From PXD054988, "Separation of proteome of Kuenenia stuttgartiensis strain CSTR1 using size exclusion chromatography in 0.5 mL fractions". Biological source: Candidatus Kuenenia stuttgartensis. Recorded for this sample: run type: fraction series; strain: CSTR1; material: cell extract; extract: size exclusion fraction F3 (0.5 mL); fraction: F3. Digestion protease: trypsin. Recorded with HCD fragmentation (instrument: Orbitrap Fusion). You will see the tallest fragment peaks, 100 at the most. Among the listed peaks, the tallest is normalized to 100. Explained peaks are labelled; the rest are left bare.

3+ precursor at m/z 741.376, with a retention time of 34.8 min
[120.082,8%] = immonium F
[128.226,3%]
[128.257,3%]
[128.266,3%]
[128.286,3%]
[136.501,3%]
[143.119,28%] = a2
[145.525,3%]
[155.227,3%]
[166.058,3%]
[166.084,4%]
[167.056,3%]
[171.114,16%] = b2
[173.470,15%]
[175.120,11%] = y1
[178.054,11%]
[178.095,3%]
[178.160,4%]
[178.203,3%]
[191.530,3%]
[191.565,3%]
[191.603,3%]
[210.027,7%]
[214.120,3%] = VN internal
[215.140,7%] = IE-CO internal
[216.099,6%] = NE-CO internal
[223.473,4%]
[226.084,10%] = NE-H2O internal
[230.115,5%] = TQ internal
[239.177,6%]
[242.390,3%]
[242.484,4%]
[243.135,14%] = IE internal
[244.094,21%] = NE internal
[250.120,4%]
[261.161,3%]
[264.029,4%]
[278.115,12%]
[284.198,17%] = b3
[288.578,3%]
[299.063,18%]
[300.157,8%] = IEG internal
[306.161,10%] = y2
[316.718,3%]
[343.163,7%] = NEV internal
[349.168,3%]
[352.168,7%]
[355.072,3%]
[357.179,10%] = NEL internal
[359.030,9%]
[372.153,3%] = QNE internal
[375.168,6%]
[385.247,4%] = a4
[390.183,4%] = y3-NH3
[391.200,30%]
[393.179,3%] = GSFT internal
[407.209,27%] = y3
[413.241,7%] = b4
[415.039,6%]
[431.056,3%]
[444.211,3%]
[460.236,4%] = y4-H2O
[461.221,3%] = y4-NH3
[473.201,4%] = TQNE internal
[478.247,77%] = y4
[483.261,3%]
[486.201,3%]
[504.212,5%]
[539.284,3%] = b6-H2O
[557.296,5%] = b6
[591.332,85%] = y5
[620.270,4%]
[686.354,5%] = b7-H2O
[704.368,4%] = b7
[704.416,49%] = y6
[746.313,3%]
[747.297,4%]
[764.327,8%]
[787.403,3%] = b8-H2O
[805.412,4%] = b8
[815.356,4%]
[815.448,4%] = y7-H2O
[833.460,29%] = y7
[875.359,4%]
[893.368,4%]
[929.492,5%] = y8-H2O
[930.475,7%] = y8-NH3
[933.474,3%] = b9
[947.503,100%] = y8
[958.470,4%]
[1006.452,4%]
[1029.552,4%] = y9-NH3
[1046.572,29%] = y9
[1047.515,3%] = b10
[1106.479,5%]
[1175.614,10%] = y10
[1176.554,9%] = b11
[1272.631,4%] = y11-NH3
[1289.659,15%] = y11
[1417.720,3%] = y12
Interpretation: GIIEGSFTQNEVNELIATMR
Probability correct: 99%
Monoisotopic mass: 2221.1049 Da | Bonds covered: 17 of 19 | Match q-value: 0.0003 | Neutral mass: 2221.106 Da